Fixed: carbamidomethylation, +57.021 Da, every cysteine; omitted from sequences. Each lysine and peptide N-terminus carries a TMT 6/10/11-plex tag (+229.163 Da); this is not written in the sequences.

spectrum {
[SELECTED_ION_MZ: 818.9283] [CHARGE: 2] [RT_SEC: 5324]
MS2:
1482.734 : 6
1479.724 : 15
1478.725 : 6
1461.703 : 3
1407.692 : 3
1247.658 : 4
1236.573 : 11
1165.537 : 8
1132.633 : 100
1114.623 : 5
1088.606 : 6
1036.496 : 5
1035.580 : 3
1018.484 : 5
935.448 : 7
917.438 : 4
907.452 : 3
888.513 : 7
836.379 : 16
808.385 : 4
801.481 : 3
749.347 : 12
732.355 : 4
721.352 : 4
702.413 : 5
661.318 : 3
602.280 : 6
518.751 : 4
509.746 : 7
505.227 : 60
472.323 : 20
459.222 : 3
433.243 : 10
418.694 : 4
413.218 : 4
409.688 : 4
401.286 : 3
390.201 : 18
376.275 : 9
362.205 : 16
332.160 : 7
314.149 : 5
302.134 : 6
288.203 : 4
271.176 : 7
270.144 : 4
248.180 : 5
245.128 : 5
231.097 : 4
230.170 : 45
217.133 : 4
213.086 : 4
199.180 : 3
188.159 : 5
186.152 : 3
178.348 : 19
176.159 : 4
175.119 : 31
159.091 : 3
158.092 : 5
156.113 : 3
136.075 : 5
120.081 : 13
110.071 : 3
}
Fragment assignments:
| m/z | ion |
|---|---|
| 175.119 | y(1) |
| 288.203 | y(2) |
| 401.286 | y(3) |
| 472.323 | y(4) |
| 702.413 | y(6) |
| 801.481 | y(7) |
| 888.513 | y(8) |
| 1035.580 | y(9) |
| 1132.633 | y(10) |
| 1247.658 | y(11) |
| 390.201 | b(1) |
| 505.227 | b(2) |
| 602.280 | b(3) |
| 749.347 | b(4) |
| 836.379 | b(5) |
| 935.448 | b(6) |
| 1036.496 | b(7) |
| 1165.537 | b(8) |
| 1236.573 | b(9) |
| 158.092 | y(1)-NH3 |
| 271.176 | y(2)-NH3 |
| 1114.623 | y(10)-H2O |
| 917.438 | b(6)-H2O |
| 1018.484 | b(7)-H2O |
| 362.205 | a(1) |
| 721.352 | a(4) |
| 808.385 | a(5) |
| 907.452 | a(6) |
| 213.086 | int DP |
| 217.133 | int PF-CO |
| 231.097 | int TE |
| 245.128 | int PF |
| 302.134 | int TEA |
| 314.149 | int PFS-H2O |
| 332.160 | int PFS |
| 661.318 | int PFSVTE |
| 120.081 | imm. F |
| 230.170 | tag ion |
Best candidate: CDPFSVTEALIR
How sure: almost certain
Also possible: -
Monoisotopic mass: 1635.8493 Da; Precursor mass error: -4.4 ppm; Explained intensity: 77%; From protein: Glutamine synthetase (GLUL, P15104); Neutral mass: 1635.842 Da; Cleavage: one end was not made by the enzyme; Order not shown by the fragments: none

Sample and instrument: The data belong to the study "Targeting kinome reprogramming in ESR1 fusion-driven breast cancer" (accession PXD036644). Species listed for the study: Homo sapiens and Mus musculus. Cleavage enzyme: trypsin. Setup: LTQ Orbitrap, HCD.